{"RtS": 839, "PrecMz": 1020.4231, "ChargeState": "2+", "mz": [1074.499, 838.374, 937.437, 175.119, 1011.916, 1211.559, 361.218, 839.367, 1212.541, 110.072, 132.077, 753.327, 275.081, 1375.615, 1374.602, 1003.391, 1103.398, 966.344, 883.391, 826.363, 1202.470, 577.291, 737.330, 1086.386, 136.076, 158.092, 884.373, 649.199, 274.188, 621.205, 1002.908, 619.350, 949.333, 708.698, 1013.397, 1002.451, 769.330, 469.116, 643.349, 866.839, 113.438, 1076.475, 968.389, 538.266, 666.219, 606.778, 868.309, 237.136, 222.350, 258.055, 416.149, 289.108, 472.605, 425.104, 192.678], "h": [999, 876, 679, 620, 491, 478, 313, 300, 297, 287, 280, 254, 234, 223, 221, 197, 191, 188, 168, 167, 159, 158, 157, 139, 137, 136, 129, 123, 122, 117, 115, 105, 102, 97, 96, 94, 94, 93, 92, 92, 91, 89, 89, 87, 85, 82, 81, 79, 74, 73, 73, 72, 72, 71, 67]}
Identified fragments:
  110.072 immonium H
  136.076 immonium Y
  158.092 y1-NH3
  175.119 y1
  237.136 HV internal
  258.055 b2-NH3
  274.188 y2
  275.081 b2
  361.218 y3
  577.291 y5
  649.199 b6-NH3
  666.219 b6
  737.330 y6
  826.363 y14^2
  838.374 y7
  883.391 y15^2
  937.437 y8
  949.333 b8-NH3
  966.344 b8
  1011.916 prec-NH3^2
  1074.499 y9
  1086.386 b9-NH3
  1103.398 b9
  1202.470 b10
  1211.559 y10
  1374.602 y11
  1375.615 y11 13C
Sequences that fit:
1. NC[Carbamidomethyl]NGGYYHHVTC[Carbamidomethyl]SESVR: 0.99
Monoisotopic mass: 2038.8374 Da
Error: -2.8 ppm
Share of listed intensity explained: 69%
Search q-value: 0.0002
Order not fixed by the main ion series: N1-C2, G4-Y6, S13-E14

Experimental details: Sample source (organism): Salmo salar. Naive Atlantic salmon were challenged with the amoeba Paramoeba perurans, the cause of amoebic gill disease, and gill and serum were sampled from unchallenged controls and at 2, 3, 4, 7, 9, 11 and 14 days post-inoculation (four fish per timepoint). Label-free proteomics compared each timepoint with naive controls to characterise the early host immune response. This deposit holds serum runs only. Recorded for this sample: material: blood serum. The protease used was trypsin. Data were collected with HCD fragmentation on Q Exactive.